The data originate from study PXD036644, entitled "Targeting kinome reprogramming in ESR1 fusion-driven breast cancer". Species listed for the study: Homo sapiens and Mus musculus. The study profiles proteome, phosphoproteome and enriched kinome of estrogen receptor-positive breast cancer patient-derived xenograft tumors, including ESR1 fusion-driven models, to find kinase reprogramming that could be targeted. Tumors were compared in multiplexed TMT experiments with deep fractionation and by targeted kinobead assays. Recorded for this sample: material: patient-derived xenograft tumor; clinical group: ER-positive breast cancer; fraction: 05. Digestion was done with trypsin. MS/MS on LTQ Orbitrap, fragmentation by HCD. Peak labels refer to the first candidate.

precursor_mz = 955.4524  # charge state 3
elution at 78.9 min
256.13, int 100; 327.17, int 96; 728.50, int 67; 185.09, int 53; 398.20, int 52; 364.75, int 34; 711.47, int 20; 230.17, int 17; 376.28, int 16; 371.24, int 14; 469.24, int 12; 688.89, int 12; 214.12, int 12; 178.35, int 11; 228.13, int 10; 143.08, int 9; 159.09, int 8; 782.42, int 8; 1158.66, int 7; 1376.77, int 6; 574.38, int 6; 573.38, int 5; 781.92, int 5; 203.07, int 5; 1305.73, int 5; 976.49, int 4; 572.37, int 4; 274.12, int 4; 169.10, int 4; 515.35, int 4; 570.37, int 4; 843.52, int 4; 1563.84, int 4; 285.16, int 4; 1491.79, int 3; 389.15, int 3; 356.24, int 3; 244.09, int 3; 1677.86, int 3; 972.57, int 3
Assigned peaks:
b3: 256.13
b4: 327.17
y4: 728.50
b2: 185.09
b5: 398.20
y4++: 364.75
y4-NH3: 711.47
whole tag: 230.17
y1: 376.28
b6: 469.24
y10++: 688.89
AAA internal: 214.12
a3: 228.13
AA internal: 143.08
Imm-W: 159.09
y12++ isotope: 782.42
y8: 1158.66
y10: 1376.77
y12++: 781.92
DS internal: 203.07
y9: 1305.73
SW internal: 274.12
y2-NH3: 515.35
y5: 843.52
AAAA internal: 285.16
y11: 1491.79
DSW internal: 389.15
y4-NH3++: 356.24
AGD internal: 244.09
y13: 1677.86
y6: 972.57
Peptide candidates: {"(ac)-AAAAAAAGDSDSWDADAFSVEDPVRK(tmt)": 0.99}
Chemical formula: C120[13C]4H187N32[15N]O45
Intensity explained: 91%
Cleavages seen: 15 of 25
Protein match: Eukaryotic translation initiation factor 3 subunit J (EIF3J, O75822)
Taxon: Homo sapiens
Order not shown by the fragments: A1-A2, A7-W13, S19-V20, P23-R25